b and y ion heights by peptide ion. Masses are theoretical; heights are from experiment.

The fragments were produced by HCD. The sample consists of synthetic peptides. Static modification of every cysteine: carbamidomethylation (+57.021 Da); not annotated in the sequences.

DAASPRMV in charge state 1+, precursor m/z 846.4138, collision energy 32
    x:187.071, intensity:0.04, ion:b2
    x:258.108, intensity:0.08, ion:b3
    x:345.140, intensity:0.05, ion:b4
    x:502.281, intensity:0.16, ion:y4
    x:589.313, intensity:0.03, ion:y5
    x:598.294, intensity:0.14, ion:b6
    x:660.350, intensity:0.03, ion:y6
    x:729.335, intensity:0.04, ion:b7
    x:731.387, intensity:1.00, ion:y7

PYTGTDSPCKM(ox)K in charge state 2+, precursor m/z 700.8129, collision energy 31
    x:261.123, intensity:1.00, ion:b2
    x:294.148, intensity:0.24, ion:y2
    x:362.171, intensity:0.47, ion:b3
    x:520.240, intensity:0.19, ion:b5
    x:570.755, intensity:0.79, ion:y10^2
    x:627.760, intensity:0.14, ion:b11^2
    x:635.267, intensity:0.26, ion:b6
    x:652.286, intensity:0.44, ion:y11^2
    x:679.327, intensity:0.44, ion:y5
    x:766.359, intensity:0.45, ion:y6
    x:881.386, intensity:0.20, ion:y7
    x:982.433, intensity:0.18, ion:y8
    x:1039.455, intensity:0.56, ion:y9
    x:1107.478, intensity:0.16, ion:b10
    x:1140.502, intensity:0.83, ion:y10
    x:1303.566, intensity:0.25, ion:y11

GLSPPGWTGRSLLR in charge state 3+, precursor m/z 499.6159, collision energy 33
    x:171.113, intensity:0.12, ion:b2
    x:175.119, intensity:0.06, ion:y1
    x:258.145, intensity:0.03, ion:b3
    x:401.748, intensity:0.01, ion:y7^2
    x:494.788, intensity:0.02, ion:y8^2
    x:523.299, intensity:0.14, ion:y9^2
    x:571.825, intensity:1.00, ion:y10^2
    x:620.352, intensity:0.47, ion:y11^2
    x:663.867, intensity:0.48, ion:y12^2

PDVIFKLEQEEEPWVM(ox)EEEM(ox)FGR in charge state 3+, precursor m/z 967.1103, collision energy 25
    x:175.119, intensity:0.06, ion:y1
    x:213.087, intensity:0.17, ion:b2
    x:232.140, intensity:0.11, ion:y2
    x:312.155, intensity:0.22, ion:b3
    x:379.209, intensity:0.11, ion:y3
    x:425.239, intensity:0.11, ion:b4
    x:526.244, intensity:0.06, ion:y4
    x:572.308, intensity:0.11, ion:b5
    x:580.242, intensity:0.11, ion:y9^2
    x:655.287, intensity:0.11, ion:y5
    x:700.403, intensity:0.11, ion:b6
    x:721.808, intensity:1.00, ion:y11^2
    x:729.362, intensity:0.22, ion:b12^2
    x:777.888, intensity:0.11, ion:b13^2
    x:784.329, intensity:0.11, ion:y6
    x:913.372, intensity:0.28, ion:y7
    x:915.371, intensity:0.06, ion:y14^2
    x:942.529, intensity:0.11, ion:b8
    x:1060.407, intensity:0.44, ion:y8
    x:1070.588, intensity:0.06, ion:b9
    x:1159.476, intensity:0.22, ion:y9
    x:1199.631, intensity:0.06, ion:b10
    x:1328.673, intensity:0.11, ion:b11
    x:1345.555, intensity:0.11, ion:y10
    x:1442.608, intensity:0.28, ion:y11
    x:1457.716, intensity:0.44, ion:b12

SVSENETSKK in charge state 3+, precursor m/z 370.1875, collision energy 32
    x:147.113, intensity:0.36, ion:y1
    x:187.108, intensity:0.47, ion:b2
    x:232.147, intensity:0.03, ion:y4^2
    x:274.140, intensity:0.03, ion:b3
    x:275.208, intensity:0.29, ion:y2
    x:353.690, intensity:0.12, ion:y6^2
    x:362.240, intensity:0.40, ion:y3
    x:418.211, intensity:0.06, ion:y7^2
    x:461.727, intensity:0.29, ion:y8^2
    x:463.287, intensity:0.61, ion:y4
    x:592.330, intensity:0.31, ion:y5
    x:706.373, intensity:1.00, ion:y6
    x:835.416, intensity:0.09, ion:y7
    x:922.448, intensity:0.06, ion:y8

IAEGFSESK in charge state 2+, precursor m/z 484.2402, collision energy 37
    x:147.113, intensity:0.19, ion:y1
    x:185.128, intensity:0.87, ion:b2
    x:234.145, intensity:1.00, ion:y2
    x:314.171, intensity:0.02, ion:b3
    x:363.187, intensity:0.25, ion:y3
    x:371.193, intensity:0.02, ion:b4
    x:450.219, intensity:0.74, ion:y4
    x:597.288, intensity:0.22, ion:y5
    x:654.309, intensity:0.79, ion:y6
    x:783.352, intensity:0.67, ion:y7
    x:854.389, intensity:0.98, ion:y8

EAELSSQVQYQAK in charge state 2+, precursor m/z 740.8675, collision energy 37
    x:147.113, intensity:0.19, ion:y1
    x:201.087, intensity:0.98, ion:b2
    x:218.150, intensity:0.47, ion:y2
    x:330.130, intensity:0.75, ion:b3
    x:346.208, intensity:0.40, ion:y3
    x:443.214, intensity:0.14, ion:b4
    x:509.272, intensity:1.00, ion:y4
    x:530.246, intensity:0.13, ion:b5
    x:637.330, intensity:0.58, ion:y5
    x:736.399, intensity:0.53, ion:y6
    x:864.457, intensity:0.15, ion:y7
    x:951.489, intensity:0.51, ion:y8
    x:1038.521, intensity:0.81, ion:y9
    x:1151.605, intensity:0.21, ion:y10
    x:1280.648, intensity:0.05, ion:y11

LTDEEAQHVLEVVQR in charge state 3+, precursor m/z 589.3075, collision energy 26
    x:175.119, intensity:0.04, ion:y1
    x:215.139, intensity:0.24, ion:b2
    x:402.246, intensity:0.04, ion:y3
    x:462.707, intensity:0.03, ion:b8^2
    x:490.288, intensity:0.03, ion:y8^2
    x:501.314, intensity:0.05, ion:y4
    x:512.241, intensity:0.03, ion:b9^2
    x:630.357, intensity:0.13, ion:y5
    x:654.357, intensity:0.14, ion:y11^2
    x:718.878, intensity:0.13, ion:y12^2
    x:743.441, intensity:0.14, ion:y6
    x:776.392, intensity:1.00, ion:y13^2
    x:826.916, intensity:0.64, ion:y14^2
    x:842.509, intensity:0.08, ion:y7
    x:979.568, intensity:0.06, ion:y8

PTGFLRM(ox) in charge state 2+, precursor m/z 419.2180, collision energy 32
    x:166.053, intensity:0.30, ion:y1
    x:199.108, intensity:0.26, ion:b2
    x:256.129, intensity:0.04, ion:b3
    x:322.154, intensity:0.04, ion:y2
    x:403.198, intensity:0.04, ion:b4
    x:435.238, intensity:0.14, ion:y3
    x:582.307, intensity:0.12, ion:y4
    x:639.328, intensity:0.76, ion:y5
    x:672.383, intensity:0.04, ion:b6
    x:740.376, intensity:1.00, ion:y6

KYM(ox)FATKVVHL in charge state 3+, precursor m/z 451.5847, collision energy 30
    x:132.102, intensity:0.90, ion:y1
    x:269.161, intensity:1.00, ion:y2
    x:292.166, intensity:0.04, ion:b2
    x:298.200, intensity:0.12, ion:y5^2
    x:348.724, intensity:0.14, ion:y6^2
    x:368.229, intensity:0.32, ion:y3
    x:384.242, intensity:0.08, ion:y7^2
    x:439.201, intensity:0.18, ion:b3
    x:443.728, intensity:0.04, ion:b7^2
    x:457.777, intensity:0.16, ion:y8^2
    x:467.298, intensity:0.44, ion:y4
    x:493.262, intensity:0.24, ion:b8^2
    x:531.294, intensity:0.26, ion:y9^2
    x:542.797, intensity:0.38, ion:b9^2
    x:586.269, intensity:0.24, ion:b4
    x:595.393, intensity:0.34, ion:y5
    x:611.326, intensity:0.42, ion:b10^2
    x:612.826, intensity:0.44, ion:y10^2
    x:657.307, intensity:0.16, ion:b5
    x:696.440, intensity:0.26, ion:y6
    x:758.354, intensity:0.14, ion:b6
    x:767.477, intensity:0.12, ion:y7
    x:886.449, intensity:0.08, ion:b7
    x:914.546, intensity:0.18, ion:y8

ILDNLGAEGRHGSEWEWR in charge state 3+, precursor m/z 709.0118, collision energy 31
    x:175.119, intensity:0.15, ion:y1
    x:227.175, intensity:0.13, ion:b2
    x:342.202, intensity:0.05, ion:b3
    x:361.198, intensity:0.22, ion:y2
    x:456.245, intensity:0.07, ion:b4
    x:569.329, intensity:0.03, ion:b5
    x:650.302, intensity:0.22, ion:y10^2
    x:676.320, intensity:0.09, ion:y4
    x:714.824, intensity:0.07, ion:y11^2
    x:750.342, intensity:0.11, ion:y12^2
    x:778.853, intensity:1.00, ion:y13^2
    x:805.363, intensity:0.02, ion:y5
    x:835.395, intensity:0.21, ion:y14^2
    x:882.919, intensity:0.02, ion:b16^2
    x:892.417, intensity:0.42, ion:y15^2
    x:949.416, intensity:0.06, ion:y7
    x:949.930, intensity:0.86, ion:y16^2
    x:1006.472, intensity:0.33, ion:y17^2
    x:1039.553, intensity:0.02, ion:b10
    x:1086.475, intensity:0.08, ion:y8

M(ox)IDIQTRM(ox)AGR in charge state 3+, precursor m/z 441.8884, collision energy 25
    x:261.127, intensity:0.05, ion:b2
    x:303.661, intensity:0.02, ion:y5^2
    x:354.185, intensity:0.08, ion:y6^2
    x:376.154, intensity:0.02, ion:b3
    x:418.214, intensity:0.13, ion:y7^2
    x:450.213, intensity:0.01, ion:y4
    x:474.756, intensity:0.19, ion:y8^2
    x:532.269, intensity:1.00, ion:y9^2
    x:588.811, intensity:0.19, ion:y10^2